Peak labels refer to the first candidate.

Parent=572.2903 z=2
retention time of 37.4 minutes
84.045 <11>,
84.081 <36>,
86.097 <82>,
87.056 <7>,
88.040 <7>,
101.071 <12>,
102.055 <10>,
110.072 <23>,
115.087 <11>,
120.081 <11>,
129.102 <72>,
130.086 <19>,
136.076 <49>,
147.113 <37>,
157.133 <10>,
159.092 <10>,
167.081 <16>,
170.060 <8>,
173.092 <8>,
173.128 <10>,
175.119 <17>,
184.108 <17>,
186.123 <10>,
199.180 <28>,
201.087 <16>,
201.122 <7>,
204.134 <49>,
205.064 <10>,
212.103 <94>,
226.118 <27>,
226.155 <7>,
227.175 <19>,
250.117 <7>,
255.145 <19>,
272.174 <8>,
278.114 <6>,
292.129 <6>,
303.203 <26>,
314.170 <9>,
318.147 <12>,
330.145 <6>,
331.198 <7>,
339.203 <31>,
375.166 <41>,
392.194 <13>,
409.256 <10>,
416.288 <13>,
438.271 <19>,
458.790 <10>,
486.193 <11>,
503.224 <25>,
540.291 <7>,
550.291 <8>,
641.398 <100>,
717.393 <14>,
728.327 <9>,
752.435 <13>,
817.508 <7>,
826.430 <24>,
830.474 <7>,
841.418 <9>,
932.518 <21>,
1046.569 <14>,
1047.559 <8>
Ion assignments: y_1 147.113, y_7 826.430, b_2 205.064, b_3 318.147, y_1-18 129.102, y_1-17 130.086, prec-64^2 540.291, imm Q-17 84.045, imm K-17 84.081, imm L/I 86.097, imm Q 101.071, imm Y 136.076
Suggested sequence: M(ox)GISTLQSYK (confidence 90%)
Elemental formula: C49H82N12O17S | Calculated mass: 1142.5642 Da | Share of listed intensity explained: 29% | Neutral mass: 1142.566 Da | Order taken from the database: M1-G2, S4-Y9

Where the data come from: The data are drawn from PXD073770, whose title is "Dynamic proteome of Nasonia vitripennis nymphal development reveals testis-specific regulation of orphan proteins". Source organism: Nasonia vitripennis. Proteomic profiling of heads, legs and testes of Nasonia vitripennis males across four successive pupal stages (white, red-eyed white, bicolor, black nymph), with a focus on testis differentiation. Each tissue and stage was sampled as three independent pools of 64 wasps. The peptides result from digestion with trypsin. The experiment used Q Exactive HF as its mass spectrometer.